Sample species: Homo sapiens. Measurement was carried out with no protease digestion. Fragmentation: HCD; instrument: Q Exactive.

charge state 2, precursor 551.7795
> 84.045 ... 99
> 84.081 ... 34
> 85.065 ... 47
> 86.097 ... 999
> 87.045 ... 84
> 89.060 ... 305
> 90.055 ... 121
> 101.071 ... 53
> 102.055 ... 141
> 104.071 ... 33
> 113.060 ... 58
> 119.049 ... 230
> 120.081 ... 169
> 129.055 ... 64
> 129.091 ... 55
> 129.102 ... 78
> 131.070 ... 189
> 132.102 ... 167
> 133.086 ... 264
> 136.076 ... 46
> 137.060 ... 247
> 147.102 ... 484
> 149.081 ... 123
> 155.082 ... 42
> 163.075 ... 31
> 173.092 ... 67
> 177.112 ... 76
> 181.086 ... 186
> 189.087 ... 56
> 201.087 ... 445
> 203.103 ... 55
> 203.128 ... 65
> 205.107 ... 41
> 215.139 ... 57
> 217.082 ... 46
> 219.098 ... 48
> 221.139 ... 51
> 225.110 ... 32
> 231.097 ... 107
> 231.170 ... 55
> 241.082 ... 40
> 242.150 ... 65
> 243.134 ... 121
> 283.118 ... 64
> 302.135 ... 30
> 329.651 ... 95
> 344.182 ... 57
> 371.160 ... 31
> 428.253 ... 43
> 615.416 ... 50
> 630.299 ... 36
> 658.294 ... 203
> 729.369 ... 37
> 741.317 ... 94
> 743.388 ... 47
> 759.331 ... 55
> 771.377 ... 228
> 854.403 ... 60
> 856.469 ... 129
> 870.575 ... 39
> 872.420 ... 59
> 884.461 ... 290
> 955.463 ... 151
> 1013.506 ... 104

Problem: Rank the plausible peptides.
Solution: {"(pyro)-QEFNRLLEA": 0.98}

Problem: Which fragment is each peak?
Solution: 84.045 -> a1; 86.097 -> immonium L/I; 90.055 -> y1; 101.071 -> immonium Q; 102.055 -> immonium E; 120.081 -> immonium F; 201.087 -> y2-H2O; 219.098 -> y2; 241.082 -> b2; 329.651 -> b5²⁺; 630.299 -> a5; 658.294 -> b5; 743.388 -> a6; 771.377 -> b6; 856.469 -> a7; 884.461 -> b7; 1013.506 -> b8

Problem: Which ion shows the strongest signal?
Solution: m/z 86.097: immonium L/I, the immonium ion of leucine or isoleucine.